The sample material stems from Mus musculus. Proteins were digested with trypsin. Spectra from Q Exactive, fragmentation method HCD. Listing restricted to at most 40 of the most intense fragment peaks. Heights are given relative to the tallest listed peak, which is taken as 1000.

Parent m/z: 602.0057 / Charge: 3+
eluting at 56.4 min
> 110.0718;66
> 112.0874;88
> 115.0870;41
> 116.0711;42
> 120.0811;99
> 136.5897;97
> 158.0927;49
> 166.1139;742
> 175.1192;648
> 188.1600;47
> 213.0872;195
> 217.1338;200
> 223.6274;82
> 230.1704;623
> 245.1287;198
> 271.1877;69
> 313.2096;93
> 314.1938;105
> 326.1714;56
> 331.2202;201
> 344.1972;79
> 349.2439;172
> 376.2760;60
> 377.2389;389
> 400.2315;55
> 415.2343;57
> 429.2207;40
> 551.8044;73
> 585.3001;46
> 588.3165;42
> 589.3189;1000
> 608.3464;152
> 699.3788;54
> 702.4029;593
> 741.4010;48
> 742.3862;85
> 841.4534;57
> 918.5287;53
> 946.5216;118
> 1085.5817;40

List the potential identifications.
(+229.16)-FPDLPFVALEDRR
Probability: 99%

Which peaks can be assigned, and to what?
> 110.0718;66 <n/a>
> 112.0874;88 <Imm-R-NH3>
> 115.0870;41 <n/a>
> 116.0711;42 <n/a>
> 120.0811;99 <Imm-F>
> 136.5897;97 <n/a>
> 158.0927;49 <y_1-NH3>
> 166.1139;742 <y_2(2+)>
> 175.1192;648 <y_1>
> 188.1600;47 <n/a>
> 213.0872;195 <internal PD>
> 217.1338;200 <internal PF-CO>
> 223.6274;82 <y_3(2+)>
> 230.1704;623 <whole tag>
> 245.1287;198 <internal PF>
> 271.1877;69 <n/a>
> 313.2096;93 <y_2-H2O>
> 314.1938;105 <y_2-NH3>
> 326.1714;56 <internal PDL>
> 331.2202;201 <y_2>
> 344.1972;79 <internal PFV>
> 349.2439;172 <a_1>
> 376.2760;60 <n/a>
> 377.2389;389 <b_1>
> 400.2315;55 <n/a>
> 415.2343;57 <internal PFVA>
> 429.2207;40 <y_3-NH3>
> 551.8044;73 <y_9(2+)>
> 585.3001;46 <n/a>
> 588.3165;42 <n/a>
> 589.3189;1000 <b_3>
> 608.3464;152 <y_10(2+)>
> 699.3788;54 <n/a>
> 702.4029;593 <b_4>
> 741.4010;48 <y_6-H2O>
> 742.3862;85 <y_6-NH3>
> 841.4534;57 <y_7-NH3>
> 918.5287;53 <a_6>
> 946.5216;118 <b_6>
> 1085.5817;40 <y_9-NH3>

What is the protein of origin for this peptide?
5'(3')-deoxyribonucleotidase, mitochondrial (Nt5m, Q8VCE6), residues 53 to 65.